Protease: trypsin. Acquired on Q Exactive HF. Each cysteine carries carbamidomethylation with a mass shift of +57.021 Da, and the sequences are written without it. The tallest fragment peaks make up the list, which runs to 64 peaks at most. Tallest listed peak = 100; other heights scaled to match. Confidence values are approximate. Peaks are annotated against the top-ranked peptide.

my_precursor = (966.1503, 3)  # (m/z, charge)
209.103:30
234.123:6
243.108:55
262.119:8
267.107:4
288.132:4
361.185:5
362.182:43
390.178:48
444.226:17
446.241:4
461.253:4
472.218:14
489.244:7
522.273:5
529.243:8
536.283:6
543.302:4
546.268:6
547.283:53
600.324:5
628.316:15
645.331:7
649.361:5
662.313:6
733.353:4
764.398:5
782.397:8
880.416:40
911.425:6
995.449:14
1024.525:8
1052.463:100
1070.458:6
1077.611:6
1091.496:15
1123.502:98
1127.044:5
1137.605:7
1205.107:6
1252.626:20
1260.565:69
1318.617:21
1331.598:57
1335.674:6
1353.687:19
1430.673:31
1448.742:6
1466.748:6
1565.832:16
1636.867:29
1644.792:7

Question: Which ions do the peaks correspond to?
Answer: 446.241 [y4], 547.283 [y5], 662.313 [y6], 733.353 [y7], 880.416 [y8], 995.449 [y9], 1052.463 [y10], 1123.502 [y11], 1260.565 [y12], 1331.598 [y13], 1430.673 [y14], 1644.792 [y16], 243.108 [b3], 390.178 [b4], 489.244 [b5], 546.268 [b6], 645.331 [b7], 782.397 [b8], 911.425 [b9], 1024.525 [b10], 1137.605 [b11], 1252.626 [b12], 1353.687 [b13], 1466.748 [b14], 1565.832 [b15], 1636.867 [b16], 472.218 [b5-NH3], 529.243 [b6-NH3], 628.316 [b7-NH3], 764.398 [b8-H2O], 1335.674 [b13-H2O], 1448.742 [b14-H2O], 362.182 [a4], 461.253 [a5], 209.103 [internal AH], 234.123 [internal NF-CO], 262.119 [internal NF], 267.107 [internal HE], 361.185 [internal NFV]

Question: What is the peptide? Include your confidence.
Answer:
#1 GANFVGVHELLDTIVAHAGDFADTAAER (confidence 0.99)

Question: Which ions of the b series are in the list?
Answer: b3, b4, b5, b6, b7, b8, b9, b10, b11, b12, b13, b14, b15 and b16.

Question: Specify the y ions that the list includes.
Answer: y4, y5, y6, y7, y8, y9, y10, y11, y12, y13, y14 and y16.